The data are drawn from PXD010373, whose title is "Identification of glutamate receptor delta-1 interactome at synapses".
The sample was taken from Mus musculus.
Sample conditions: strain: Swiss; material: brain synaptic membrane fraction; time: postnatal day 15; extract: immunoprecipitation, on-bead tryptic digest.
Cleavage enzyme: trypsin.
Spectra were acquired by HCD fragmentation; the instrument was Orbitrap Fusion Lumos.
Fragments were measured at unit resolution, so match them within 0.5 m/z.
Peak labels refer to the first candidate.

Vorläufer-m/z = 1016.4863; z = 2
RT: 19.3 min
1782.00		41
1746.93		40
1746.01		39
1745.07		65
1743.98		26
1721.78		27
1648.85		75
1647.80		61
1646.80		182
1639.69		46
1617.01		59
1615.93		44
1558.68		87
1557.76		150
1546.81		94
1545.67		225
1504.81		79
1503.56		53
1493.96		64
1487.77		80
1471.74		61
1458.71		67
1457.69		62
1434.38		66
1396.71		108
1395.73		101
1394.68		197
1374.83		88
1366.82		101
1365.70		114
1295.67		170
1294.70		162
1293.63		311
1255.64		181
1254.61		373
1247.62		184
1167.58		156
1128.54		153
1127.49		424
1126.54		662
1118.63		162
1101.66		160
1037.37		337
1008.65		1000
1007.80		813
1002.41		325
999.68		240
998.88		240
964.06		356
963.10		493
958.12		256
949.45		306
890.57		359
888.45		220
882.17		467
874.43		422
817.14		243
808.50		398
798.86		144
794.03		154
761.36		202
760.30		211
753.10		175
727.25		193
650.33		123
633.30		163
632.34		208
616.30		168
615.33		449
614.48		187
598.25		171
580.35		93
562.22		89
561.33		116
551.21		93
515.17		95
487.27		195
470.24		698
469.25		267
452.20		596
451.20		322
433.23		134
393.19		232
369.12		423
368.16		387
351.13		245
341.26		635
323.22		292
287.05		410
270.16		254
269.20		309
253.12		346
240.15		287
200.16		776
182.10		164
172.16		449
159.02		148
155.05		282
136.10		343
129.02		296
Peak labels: y2 at 253.12; y8++ at 515.17; y9 at 1126.54; y10 at 1254.61; y12 at 1545.67; y13 at 1646.80; b2 at 200.16; b3 at 287.05; b5 at 487.27; b6 at 650.33; b10 at 1118.63; b12 at 1374.83; b14++ at 817.14; b15++ at 890.57; y11-NH3 at 1365.70; b2-H2O at 182.10; b3-H2O at 269.20; b4-H2O at 368.16; b4-NH3 at 369.12; b5-H2O at 469.25; b5-NH3 at 470.24; b6-H2O at 632.34; b7-H2O at 760.30; b8-H2O at 888.45; b14-NH3 at 1615.93; a2 at 172.16; p-H2O++ at 1007.80; Y immonium at 136.10; y9 13C at 1127.49; y10 13C at 1255.64; y11-NH3 13C at 1366.82; y12 13C at 1546.81; y13 13C at 1647.80
ID: QASVTYQKPDKQEEFYA (prob. 99%)
Monoisotopic mass: 2030.9585 Da | Mass error: -0.2 ppm | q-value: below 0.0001 | Protein: Syndecan-3 (Sdc3, Q64519) | Location: 426-442 | Protein's organism: Mus musculus